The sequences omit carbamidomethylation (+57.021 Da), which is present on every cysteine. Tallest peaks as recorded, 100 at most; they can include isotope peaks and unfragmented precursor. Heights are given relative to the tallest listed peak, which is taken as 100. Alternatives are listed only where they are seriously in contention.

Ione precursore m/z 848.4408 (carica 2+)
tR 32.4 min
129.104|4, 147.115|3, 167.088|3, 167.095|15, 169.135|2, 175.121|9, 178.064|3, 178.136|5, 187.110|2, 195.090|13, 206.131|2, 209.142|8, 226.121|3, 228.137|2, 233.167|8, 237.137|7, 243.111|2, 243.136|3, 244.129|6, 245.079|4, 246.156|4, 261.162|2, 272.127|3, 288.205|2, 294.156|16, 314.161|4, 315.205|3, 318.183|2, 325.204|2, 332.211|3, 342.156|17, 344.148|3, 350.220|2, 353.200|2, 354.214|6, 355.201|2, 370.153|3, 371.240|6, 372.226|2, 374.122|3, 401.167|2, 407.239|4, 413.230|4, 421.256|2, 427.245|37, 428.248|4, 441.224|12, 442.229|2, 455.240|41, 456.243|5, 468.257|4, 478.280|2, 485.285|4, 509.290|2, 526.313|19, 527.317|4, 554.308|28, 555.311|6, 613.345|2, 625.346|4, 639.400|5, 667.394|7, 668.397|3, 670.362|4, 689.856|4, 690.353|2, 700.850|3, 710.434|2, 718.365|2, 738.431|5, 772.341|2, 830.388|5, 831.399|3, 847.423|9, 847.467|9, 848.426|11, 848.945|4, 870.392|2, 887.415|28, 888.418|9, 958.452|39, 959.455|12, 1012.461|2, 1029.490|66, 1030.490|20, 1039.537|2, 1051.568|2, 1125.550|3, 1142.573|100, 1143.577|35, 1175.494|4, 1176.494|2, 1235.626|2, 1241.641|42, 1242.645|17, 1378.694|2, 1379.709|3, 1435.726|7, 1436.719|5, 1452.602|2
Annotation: 175.121 y1, 371.240 y3, 485.285 y4, 613.345 y5, 670.362 y6, 830.388 y7, 887.415 y8, 958.452 y9, 1029.490 y10, 1142.573 y11, 1241.641 y12, 1378.694 y13, 689.856 y13^2, 1435.726 y14, 718.365 y14^2, 261.162 b2, 318.183 b3, 455.240 b4, 554.308 b5, 667.394 b6, 738.431 b7, 354.214 y3-NH3, 468.257 y4-NH3, 870.392 y8-NH3, 1012.461 y10-NH3, 1125.550 y11-NH3, 233.167 a2, 427.245 a4, 526.313 a5, 639.400 a6, 710.434 a7, 195.090 int GH, 237.137 int HV, 243.111 int QN, 294.156 int GHV, 342.156 int FGH, 350.220 int HVL, 407.239 int GHVL, 421.256 int HVLA, 441.224 int FGHV, 428.248 a4 13C, 442.229 int FGHV 13C, 456.243 b4 13C, 527.317 a5 13C, 555.311 b5 13C, 668.397 b6 13C, 690.353 y13^2 13C, 888.418 y8 13C, 959.455 y9 13C, 1030.490 y10 13C, 1143.577 y11 13C, 1242.645 y12 13C, 1379.709 y13 13C, 1436.719 y14 13C
Proposed peptide: IFGHVLAAGCGQNPVR
Confidence: 99%
Mods: only the fixed ones
Molecular formula: C74H118N24O20S
Calculated mass: 1694.8675 Da
Intensity explained: 80%
Source protein: Acetyl-CoA acetyltransferase, cytosolic (ACAT2, Q9BWD1)
Species: Homo sapiens
Measured neutral mass: 1694.867 Da
Residues the ladder does not order: I1-F2, P14-V15

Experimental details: Source organism: Homo sapiens. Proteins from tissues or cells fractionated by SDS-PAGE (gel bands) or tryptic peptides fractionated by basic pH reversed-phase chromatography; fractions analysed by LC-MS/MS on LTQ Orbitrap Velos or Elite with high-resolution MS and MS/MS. Sample details: clinical group: histologically normal; time: adult; material: monocytes; extract: basic reversed-phase peptide fractionation; method: basic reversed-phase fractionation, LTQ Orbitrap Elite; fraction: 06. The method of fragmentation was HCD.